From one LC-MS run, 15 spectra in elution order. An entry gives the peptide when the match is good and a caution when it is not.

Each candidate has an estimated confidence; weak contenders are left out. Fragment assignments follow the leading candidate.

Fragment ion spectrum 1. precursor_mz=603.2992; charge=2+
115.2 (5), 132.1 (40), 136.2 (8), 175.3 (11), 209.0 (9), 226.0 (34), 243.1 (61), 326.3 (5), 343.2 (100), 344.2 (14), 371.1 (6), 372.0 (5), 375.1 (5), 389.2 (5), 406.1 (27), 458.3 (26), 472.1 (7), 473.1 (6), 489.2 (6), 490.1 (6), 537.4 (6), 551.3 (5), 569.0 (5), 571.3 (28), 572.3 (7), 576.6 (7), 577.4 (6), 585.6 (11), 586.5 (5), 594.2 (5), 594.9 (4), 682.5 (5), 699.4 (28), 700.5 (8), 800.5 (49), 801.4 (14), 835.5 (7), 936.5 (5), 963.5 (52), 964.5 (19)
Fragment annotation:
m/z 136.2: immonium Y
m/z 175.3: y1
m/z 226.0: b2-NH3
m/z 243.1: b2
m/z 326.3: y3-NH3
m/z 343.2: y3
m/z 389.2: b3-NH3
m/z 406.1: b3
m/z 458.3: y4
m/z 489.2: b4-H2O
m/z 537.4: y9-H2O++
m/z 571.3: y5
m/z 572.3: y5 M+1
m/z 682.5: y6-NH3
m/z 699.4: y6
m/z 700.5: y6 M+1
m/z 800.5: y7
m/z 801.4: y7 M+1
m/z 963.5: y8
m/z 964.5: y8 M+1
ID: NQYTQIDPAR - confident
Explained intensity: 75%
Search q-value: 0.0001
Neutral mass: 1204.584 Da

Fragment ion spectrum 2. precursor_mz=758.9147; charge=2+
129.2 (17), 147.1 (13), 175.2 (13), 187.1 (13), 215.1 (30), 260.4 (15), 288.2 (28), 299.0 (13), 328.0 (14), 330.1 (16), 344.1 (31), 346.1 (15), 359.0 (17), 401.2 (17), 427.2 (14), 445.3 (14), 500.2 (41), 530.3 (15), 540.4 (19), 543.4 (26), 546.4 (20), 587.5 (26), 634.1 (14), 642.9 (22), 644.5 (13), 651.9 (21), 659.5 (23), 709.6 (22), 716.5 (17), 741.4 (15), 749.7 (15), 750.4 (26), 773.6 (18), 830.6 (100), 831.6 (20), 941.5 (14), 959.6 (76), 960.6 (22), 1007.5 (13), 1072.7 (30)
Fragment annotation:
m/z 129.2: y1-H2O
m/z 147.1: y1
m/z 187.1: a2
m/z 215.1: b2
m/z 344.1: b3
m/z 359.0: y7++
m/z 427.2: b4-H2O
m/z 445.3: b4
m/z 530.3: a5
m/z 540.4: b5-H2O
m/z 546.4: y5
m/z 587.5: y12++
m/z 651.9: y13++
m/z 709.6: y14++
m/z 716.5: y7
m/z 773.6: y8
m/z 830.6: y9
m/z 831.6: y9 M+1
m/z 959.6: y10
m/z 960.6: y10 M+1
m/z 1072.7: y11
ID: VDETLEGGAVGLTKK - confident
Explained intensity: 61%
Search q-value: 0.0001
Neutral mass: 1515.815 Da

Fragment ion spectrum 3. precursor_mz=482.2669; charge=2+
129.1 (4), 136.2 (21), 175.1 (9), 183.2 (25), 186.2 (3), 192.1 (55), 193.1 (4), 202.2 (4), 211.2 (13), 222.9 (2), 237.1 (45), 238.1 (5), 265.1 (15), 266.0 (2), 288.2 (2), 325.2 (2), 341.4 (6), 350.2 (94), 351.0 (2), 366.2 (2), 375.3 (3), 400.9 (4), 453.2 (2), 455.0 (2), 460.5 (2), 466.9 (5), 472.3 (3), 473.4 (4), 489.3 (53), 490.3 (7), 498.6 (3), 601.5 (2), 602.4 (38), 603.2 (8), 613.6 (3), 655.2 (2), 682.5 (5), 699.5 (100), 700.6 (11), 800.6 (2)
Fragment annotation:
m/z 175.1: y1
m/z 237.1: a2
m/z 265.1: b2
m/z 288.2: y2
m/z 350.2: y6++
m/z 375.3: y3
m/z 400.9: y7++
m/z 472.3: y4-NH3
m/z 473.4: parent-H2O++
m/z 489.3: y4
m/z 490.3: y4 M+1
m/z 602.4: y5
m/z 603.2: y5 M+1
m/z 682.5: y6-NH3
m/z 699.5: y6
m/z 700.6: y6 M+1
m/z 800.6: y7
ID: YTPLNSLR - confident
Explained intensity: 70%
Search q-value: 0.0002
Neutral mass: 962.519 Da

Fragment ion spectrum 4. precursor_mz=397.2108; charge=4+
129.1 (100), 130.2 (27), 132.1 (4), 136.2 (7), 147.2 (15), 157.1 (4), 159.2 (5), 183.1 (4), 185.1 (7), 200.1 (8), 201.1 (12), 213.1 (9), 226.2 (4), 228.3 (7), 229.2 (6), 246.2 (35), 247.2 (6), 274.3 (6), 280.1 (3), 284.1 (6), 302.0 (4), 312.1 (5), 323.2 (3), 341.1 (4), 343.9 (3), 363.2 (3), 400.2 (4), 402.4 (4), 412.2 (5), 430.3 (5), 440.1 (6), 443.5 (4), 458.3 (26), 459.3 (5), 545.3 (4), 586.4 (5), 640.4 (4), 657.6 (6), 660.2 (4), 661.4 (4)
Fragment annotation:
m/z 129.1: a2 or y1-H2O
m/z 147.2: y1
m/z 157.1: b2
m/z 159.2: immonium W
m/z 201.1: b4++
m/z 246.2: y2
m/z 443.5: y8++
m/z 458.3: y4
m/z 459.3: y4 M+1
m/z 640.4: y6-NH3
ID: GVKDWDDLAKPDVK - confident
Explained intensity: 55%
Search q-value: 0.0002
Neutral mass: 1584.814 Da

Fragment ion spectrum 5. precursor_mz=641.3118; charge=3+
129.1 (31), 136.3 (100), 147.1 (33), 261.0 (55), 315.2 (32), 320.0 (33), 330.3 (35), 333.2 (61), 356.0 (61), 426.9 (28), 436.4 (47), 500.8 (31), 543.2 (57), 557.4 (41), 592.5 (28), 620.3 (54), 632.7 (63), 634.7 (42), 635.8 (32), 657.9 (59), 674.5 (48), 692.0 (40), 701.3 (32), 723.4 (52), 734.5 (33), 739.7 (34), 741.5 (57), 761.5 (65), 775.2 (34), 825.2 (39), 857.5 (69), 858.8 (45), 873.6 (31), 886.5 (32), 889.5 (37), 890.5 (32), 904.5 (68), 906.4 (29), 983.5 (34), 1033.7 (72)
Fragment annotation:
m/z 136.3: immonium Y
m/z 147.1: y1
m/z 315.2: y2-H2O
m/z 333.2: y2
m/z 592.5: y15-H2O+++
m/z 674.5: y5
m/z 741.5: b7
m/z 761.5: y6
m/z 889.5: y7
m/z 904.5: b8
m/z 1033.7: b9
ID: EAVRDIGYEQSGFHWK - probable
Explained intensity: 33%
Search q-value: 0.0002
Neutral mass: 1920.914 Da

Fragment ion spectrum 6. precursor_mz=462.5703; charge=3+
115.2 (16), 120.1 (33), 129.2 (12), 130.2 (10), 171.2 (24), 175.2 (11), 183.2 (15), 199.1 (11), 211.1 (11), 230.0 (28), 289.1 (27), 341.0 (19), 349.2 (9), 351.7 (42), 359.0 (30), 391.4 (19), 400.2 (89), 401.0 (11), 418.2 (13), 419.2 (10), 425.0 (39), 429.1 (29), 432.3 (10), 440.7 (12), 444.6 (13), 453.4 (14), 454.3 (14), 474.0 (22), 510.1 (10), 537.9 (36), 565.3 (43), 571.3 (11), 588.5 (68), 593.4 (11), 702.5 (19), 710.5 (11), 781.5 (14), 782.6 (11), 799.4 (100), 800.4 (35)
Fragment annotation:
m/z 120.1: immonium F
m/z 175.2: y1
m/z 183.2: a2
m/z 211.1: b2
m/z 289.1: y2
m/z 351.7: y5++
m/z 359.0: y9+++
m/z 391.4: y6-H2O++
m/z 400.2: y6++
m/z 418.2: y3
m/z 425.0: y11+++
m/z 474.0: y7++
m/z 537.9: y9++
m/z 565.3: y4
m/z 588.5: y10++
m/z 702.5: y5
m/z 799.4: y6
m/z 800.4: y6 M+1
ID: LPTGAFPHFENR - confident
Explained intensity: 68%
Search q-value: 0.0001
Neutral mass: 1384.689 Da

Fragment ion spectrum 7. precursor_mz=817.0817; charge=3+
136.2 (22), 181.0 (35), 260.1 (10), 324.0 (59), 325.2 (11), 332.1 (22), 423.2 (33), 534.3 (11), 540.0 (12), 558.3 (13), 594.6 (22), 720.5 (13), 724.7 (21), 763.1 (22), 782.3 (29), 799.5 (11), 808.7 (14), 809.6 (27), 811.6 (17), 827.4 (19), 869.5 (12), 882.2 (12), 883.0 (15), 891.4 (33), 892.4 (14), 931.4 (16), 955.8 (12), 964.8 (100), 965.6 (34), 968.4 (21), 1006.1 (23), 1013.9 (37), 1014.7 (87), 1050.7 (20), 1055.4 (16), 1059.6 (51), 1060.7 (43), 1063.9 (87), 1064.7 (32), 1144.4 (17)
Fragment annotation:
m/z 136.2: immonium Y
m/z 324.0: b2
m/z 332.1: y3-NH3
m/z 423.2: b3
m/z 534.3: y5
m/z 594.6: y11++ or y16+++
m/z 720.5: y7
m/z 782.3: b20+++
m/z 808.7: b13++
m/z 827.4: y15++
m/z 882.2: y16-H2O++
m/z 891.4: y16++
m/z 964.8: y17++
m/z 1013.9: y18++
m/z 1059.6: y10
m/z 1060.7: y10 M+1
m/z 1063.9: y19++
ID: YC[+57.0215]VVFQTLNHKPELSVNASRS - confident
Explained intensity: 55%
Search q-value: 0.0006
Neutral mass: 2448.223 Da

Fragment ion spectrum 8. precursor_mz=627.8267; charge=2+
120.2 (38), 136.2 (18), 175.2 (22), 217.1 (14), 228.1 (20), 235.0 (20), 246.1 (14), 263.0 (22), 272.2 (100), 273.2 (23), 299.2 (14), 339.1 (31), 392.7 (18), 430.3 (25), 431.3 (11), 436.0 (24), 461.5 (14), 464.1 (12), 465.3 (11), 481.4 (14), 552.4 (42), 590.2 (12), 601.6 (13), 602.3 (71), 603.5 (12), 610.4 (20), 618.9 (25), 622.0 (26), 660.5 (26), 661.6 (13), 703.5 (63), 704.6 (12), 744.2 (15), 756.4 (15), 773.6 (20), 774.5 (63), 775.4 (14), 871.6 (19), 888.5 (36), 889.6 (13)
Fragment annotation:
m/z 175.2: y1
m/z 228.1: y2-H2O
m/z 246.1: y2
m/z 430.3: y4
m/z 481.4: b5
m/z 552.4: b6
m/z 602.3: y6
m/z 603.5: y6 M+1
m/z 618.9: parent-H2O++
m/z 703.5: y7
m/z 704.6: y7 M+1
m/z 756.4: y8-H2O
m/z 774.5: y8
m/z 775.4: y8 M+1
m/z 888.5: y9
m/z 889.6: y9 M+1
ID: [-17.0265]-QAALNATGDAIAR - confident
Explained intensity: 46%
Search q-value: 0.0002
Neutral mass: 1253.639 Da

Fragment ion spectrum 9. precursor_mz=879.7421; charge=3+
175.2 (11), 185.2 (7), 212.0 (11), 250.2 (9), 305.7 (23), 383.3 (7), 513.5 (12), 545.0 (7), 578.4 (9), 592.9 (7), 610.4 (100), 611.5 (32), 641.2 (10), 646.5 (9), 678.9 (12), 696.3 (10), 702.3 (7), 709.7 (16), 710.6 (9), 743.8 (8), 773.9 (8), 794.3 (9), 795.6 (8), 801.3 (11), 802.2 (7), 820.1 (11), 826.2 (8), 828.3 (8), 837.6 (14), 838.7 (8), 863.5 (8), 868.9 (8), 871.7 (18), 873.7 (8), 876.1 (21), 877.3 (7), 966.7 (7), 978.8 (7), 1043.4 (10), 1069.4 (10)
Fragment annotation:
m/z 175.2: y1
m/z 513.5: y4
m/z 610.4: y5
m/z 611.5: y5 M+1
m/z 646.5: b13++
m/z 709.7: y6
m/z 710.6: y6 M+1
m/z 837.6: y7
m/z 838.7: y7 M+1
m/z 1069.4: y20++
ID: LDNSADDDDDSAGGPNLQQVPPQLR - probable
Explained intensity: 43%
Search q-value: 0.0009
Neutral mass: 2636.204 Da

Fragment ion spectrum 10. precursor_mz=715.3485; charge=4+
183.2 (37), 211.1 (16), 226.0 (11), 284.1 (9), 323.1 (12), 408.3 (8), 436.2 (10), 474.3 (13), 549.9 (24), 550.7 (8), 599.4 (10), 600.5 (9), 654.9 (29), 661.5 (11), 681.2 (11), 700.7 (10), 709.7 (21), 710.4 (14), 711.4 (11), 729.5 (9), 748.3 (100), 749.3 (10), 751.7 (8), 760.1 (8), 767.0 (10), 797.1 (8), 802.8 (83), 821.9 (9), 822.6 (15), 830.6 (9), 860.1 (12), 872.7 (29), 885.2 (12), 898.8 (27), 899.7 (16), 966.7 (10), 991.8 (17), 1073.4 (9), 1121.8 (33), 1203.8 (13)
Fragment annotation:
m/z 226.0: b2-H2O
m/z 323.1: b3-H2O
m/z 436.2: b4-H2O
m/z 474.3: y4
m/z 549.9: y9++
m/z 599.4: b5-H2O or y15+++
m/z 661.5: y16+++
m/z 681.2: y11++
m/z 709.7: y12++
m/z 748.3: y18+++
m/z 802.8: y19+++
m/z 872.7: y21+++ or b14-NH3++
m/z 898.8: y15++
m/z 991.8: y16++
m/z 1073.4: y17++
m/z 1121.8: y18++
ID: ENPIYPYWHQIGFDERNPKPTAW - confident
Explained intensity: 59%
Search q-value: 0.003
Neutral mass: 2857.365 Da

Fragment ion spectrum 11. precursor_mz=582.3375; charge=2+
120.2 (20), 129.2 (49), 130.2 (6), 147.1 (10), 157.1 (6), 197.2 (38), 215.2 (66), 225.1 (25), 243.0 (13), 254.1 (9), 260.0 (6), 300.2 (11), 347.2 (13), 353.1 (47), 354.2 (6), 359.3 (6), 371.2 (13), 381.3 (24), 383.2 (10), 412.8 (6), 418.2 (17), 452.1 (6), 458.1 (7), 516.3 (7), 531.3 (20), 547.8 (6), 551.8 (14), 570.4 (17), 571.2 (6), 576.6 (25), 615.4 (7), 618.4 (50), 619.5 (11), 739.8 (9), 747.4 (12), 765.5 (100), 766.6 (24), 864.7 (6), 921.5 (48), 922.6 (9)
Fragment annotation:
m/z 120.2: immonium F
m/z 129.2: y1-H2O
m/z 147.1: y1
m/z 215.2: a2
m/z 225.1: b2-H2O
m/z 260.0: y2
m/z 300.2: b3
m/z 347.2: y3
m/z 371.2: a4
m/z 381.3: b4-H2O
m/z 383.2: y7++
m/z 418.2: y4
m/z 531.3: y5
m/z 615.4: b6-H2O
m/z 618.4: y6
m/z 619.5: y6 M+1
m/z 747.4: y7-H2O
m/z 765.5: y7
m/z 766.6: y7 M+1
m/z 921.5: y9
m/z 922.6: y9 M+1
ID: ELGVFSLASIK - confident
Explained intensity: 69%
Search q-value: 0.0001
Neutral mass: 1162.660 Da

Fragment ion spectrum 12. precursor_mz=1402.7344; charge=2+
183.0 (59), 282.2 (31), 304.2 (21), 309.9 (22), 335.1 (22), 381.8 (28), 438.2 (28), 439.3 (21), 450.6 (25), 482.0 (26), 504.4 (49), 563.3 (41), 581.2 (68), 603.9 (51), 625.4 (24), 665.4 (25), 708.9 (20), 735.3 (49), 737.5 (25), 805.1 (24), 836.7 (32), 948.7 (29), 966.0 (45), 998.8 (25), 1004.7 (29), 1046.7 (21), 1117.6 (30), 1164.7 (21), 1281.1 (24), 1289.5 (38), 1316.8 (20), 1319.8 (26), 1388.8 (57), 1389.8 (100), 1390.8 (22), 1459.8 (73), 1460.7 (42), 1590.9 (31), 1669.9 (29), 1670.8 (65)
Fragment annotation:
m/z 282.2: b3-H2O
m/z 304.2: y2
m/z 504.4: y4
m/z 737.5: b8
m/z 836.7: b9 or y7
m/z 1004.7: b11-NH3
m/z 1117.6: b12-H2O
m/z 1388.8: y13
m/z 1459.8: y14
m/z 1460.7: y14 M+1
m/z 1669.9: y16
ID: EAVPVAIGVQGNPIAPEPAASQGFTVER - probable
Explained intensity: 29%
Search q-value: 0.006
Neutral mass: 2803.454 Da

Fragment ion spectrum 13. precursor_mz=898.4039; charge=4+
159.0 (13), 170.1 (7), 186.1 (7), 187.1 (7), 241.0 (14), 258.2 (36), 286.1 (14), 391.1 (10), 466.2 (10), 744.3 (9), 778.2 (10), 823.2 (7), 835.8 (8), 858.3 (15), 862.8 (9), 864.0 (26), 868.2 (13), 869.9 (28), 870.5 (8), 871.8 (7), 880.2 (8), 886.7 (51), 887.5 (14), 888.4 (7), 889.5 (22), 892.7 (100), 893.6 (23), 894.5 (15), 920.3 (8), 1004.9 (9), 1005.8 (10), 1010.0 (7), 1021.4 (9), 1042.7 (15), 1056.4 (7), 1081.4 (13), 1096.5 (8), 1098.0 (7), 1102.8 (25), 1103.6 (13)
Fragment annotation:
m/z 159.0: immonium W
m/z 186.1: y2-H2O
m/z 187.1: y2-NH3
m/z 258.2: a2
m/z 286.1: b2
m/z 466.2: y4
m/z 778.2: y13++
m/z 862.8: y15++
m/z 1005.8: y25+++
m/z 1010.0: b16-H2O++
m/z 1102.8: y27+++
ID: WVYQM[+15.9949]TPHDEWDFDGINEM[+15.9949]ILTDQKFDGK - probable
Explained intensity: 24%
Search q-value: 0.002
Neutral mass: 3589.586 Da

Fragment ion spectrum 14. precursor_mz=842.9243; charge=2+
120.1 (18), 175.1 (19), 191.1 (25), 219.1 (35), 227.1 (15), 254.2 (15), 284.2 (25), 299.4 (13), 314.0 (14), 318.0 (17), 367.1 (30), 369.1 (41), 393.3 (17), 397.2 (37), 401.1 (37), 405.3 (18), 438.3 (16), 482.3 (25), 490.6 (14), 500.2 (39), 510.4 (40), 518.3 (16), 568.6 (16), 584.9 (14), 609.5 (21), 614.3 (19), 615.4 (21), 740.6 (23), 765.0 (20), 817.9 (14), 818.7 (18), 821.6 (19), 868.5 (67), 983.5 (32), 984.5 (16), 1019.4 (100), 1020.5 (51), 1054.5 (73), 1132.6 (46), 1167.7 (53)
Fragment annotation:
m/z 120.1: immonium F
m/z 175.1: y1
m/z 191.1: a2
m/z 219.1: b2
m/z 393.3: y3
m/z 405.3: b4
m/z 500.2: b5-H2O
m/z 518.3: b5
m/z 609.5: y5
m/z 740.6: y6
m/z 868.5: y8
m/z 983.5: y9
m/z 984.5: y9 M+1
m/z 1054.5: y10
m/z 1167.7: y11
ID: AFVSLLADGAMTDAFR - confident
Explained intensity: 41%
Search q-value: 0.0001
Neutral mass: 1683.834 Da

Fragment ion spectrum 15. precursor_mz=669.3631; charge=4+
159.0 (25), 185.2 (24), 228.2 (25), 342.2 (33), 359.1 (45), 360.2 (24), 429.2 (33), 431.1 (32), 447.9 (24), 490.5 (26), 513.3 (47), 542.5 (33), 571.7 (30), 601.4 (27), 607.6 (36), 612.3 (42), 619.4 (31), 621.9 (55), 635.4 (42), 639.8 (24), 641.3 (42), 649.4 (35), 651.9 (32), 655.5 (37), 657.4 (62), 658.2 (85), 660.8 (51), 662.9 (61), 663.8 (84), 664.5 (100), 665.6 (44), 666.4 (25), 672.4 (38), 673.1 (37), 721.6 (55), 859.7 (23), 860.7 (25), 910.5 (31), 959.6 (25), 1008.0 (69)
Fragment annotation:
m/z 159.0: immonium W
m/z 228.2: y2-H2O
m/z 447.9: y8++
m/z 513.3: b5
m/z 672.4: y18+++
m/z 721.6: y19+++
m/z 860.7: y15++
m/z 959.6: y17++ or b17++
m/z 1008.0: y18++
ID: VSLNVFPVVGHVWQFAHSVVPEAR - likely
Neutral mass: 2673.423 Da

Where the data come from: Sample organism: Methylorubrum extorquens PA1. Sample details: strain: PA1; material: bacterial cells; setting: in planta (Arabidopsis thaliana phyllosphere). The digesting enzyme was trypsin. MS instrument: Orbitrap Fusion | fragmentation: HCD. The fragment scans are low resolution (about ±0.5 m/z).